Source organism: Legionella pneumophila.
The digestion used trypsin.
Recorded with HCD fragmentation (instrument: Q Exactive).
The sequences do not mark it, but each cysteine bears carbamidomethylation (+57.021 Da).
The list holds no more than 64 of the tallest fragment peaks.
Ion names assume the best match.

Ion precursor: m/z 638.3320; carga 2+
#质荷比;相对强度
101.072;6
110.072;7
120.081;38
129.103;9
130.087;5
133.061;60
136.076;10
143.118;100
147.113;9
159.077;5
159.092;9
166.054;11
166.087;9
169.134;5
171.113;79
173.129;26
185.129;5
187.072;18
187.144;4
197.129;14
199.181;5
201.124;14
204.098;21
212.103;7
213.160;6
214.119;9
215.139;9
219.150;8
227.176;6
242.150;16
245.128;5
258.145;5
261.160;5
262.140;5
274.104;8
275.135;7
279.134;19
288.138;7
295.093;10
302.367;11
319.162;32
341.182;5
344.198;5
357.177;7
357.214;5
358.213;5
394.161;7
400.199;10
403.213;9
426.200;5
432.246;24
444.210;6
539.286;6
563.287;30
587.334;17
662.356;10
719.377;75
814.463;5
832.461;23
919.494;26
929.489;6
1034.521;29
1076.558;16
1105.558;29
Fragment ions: 147.11 -> y1 +K, 262.14 -> y2 +D, 319.16 -> y3 +G, 432.25 -> y4 +I, 563.29 -> y5 +M, 662.36 -> y6 +V, 719.38 -> y7 +G, 832.46 -> y8 +L, 919.49 -> y9 +S, 1034.52 -> y10 +D, 1105.56 -> y11 +A, 171.11 -> b2 +GL, 242.15 -> b3 +A, 357.18 -> b4 +D, 444.21 -> b5 +S, 129.10 -> y1-18, 130.09 -> y1-17, 426.20 -> b5-18, 539.29 -> b6-18, 143.12 -> a2, 159.08 -> internal AD-28, 173.13 -> internal SL-28, 185.13 -> internal LA, 187.07 -> internal AD, 201.12 -> internal SL, 258.15 -> internal SLG, 274.10 -> internal ADS, 288.14 -> internal GVM, 344.20 -> internal VMI, 357.21 -> internal SLGV
Possible peptides: {"GLADSLGVMIGDK": "very likely, 90%"}
Modified residues: none
Molecular formula: C54H94N14O19S
Precursor mass error: -3.6 ppm
Explained intensity: 62%
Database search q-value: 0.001
Observed mass: 1274.649 Da
Residues the ladder does not order: G1-L2